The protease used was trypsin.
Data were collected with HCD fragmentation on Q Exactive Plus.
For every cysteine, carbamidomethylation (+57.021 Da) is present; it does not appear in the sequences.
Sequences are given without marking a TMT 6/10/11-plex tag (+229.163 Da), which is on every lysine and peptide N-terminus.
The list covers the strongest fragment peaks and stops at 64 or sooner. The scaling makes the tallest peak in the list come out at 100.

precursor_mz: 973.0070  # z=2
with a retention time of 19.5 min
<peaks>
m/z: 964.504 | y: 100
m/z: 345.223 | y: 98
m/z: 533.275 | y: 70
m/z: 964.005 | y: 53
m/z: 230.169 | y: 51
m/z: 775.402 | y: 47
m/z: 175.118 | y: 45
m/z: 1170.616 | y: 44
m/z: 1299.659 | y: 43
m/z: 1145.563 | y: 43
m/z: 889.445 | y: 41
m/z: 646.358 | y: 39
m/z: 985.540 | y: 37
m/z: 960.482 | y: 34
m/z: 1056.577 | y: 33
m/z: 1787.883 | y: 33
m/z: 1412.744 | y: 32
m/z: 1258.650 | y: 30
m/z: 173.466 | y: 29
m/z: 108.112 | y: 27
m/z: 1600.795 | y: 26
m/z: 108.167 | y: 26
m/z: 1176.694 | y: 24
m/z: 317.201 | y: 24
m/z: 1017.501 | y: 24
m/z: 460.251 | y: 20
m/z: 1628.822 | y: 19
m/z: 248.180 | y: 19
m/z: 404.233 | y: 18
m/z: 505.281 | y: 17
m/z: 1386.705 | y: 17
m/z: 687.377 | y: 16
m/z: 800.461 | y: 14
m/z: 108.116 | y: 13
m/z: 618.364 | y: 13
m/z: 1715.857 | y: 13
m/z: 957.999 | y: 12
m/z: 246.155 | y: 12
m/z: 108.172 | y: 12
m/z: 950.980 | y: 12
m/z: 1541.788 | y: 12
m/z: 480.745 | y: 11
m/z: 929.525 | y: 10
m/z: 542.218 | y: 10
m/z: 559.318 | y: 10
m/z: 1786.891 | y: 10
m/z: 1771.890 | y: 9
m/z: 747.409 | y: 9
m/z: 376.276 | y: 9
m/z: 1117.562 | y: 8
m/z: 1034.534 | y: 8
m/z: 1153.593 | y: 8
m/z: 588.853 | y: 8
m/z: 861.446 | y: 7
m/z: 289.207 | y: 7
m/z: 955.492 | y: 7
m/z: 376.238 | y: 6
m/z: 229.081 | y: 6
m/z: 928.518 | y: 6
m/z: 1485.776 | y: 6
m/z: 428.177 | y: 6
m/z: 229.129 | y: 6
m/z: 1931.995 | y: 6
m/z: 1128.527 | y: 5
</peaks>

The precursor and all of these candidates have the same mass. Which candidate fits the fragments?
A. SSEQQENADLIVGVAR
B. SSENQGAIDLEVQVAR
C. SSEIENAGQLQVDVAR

Choice C, SSEIENAGQLQVDVAR. Per candidate, the matched b and y ions number 10 for A, 10 for B and 28 for C.

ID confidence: 99%
Labelled peaks: parent-NH3^2 (964.50); y3 (345.22); b3 (533.28); parent-H2O^2 (964.01); whole tag (230.17); b5 (775.40); y1 (175.12); y11 (1170.62); y12 (1299.66); b9 (1145.56); b6 (889.45); b4 (646.36); y9 (985.54); b7 (960.48); y10 (1056.58); y13 (1412.74); b10 (1258.65); b13 (1600.80); b1 (317.20); b8 (1017.50); y4 (460.25); y15 (1628.82); b2 (404.23); a3 (505.28); b11 (1386.71); y6 (687.38); y7 (800.46); a4 (618.36); y2 (246.16); y14 (1541.79); y5 (559.32); a5 (747.41); a9 (1117.56); y11-NH3 (1153.59); a6 (861.45); a1 (289.21); a2 (376.24); y8 (928.52); b12 (1485.78); y2-NH3 (229.13); b9-NH3 (1128.53)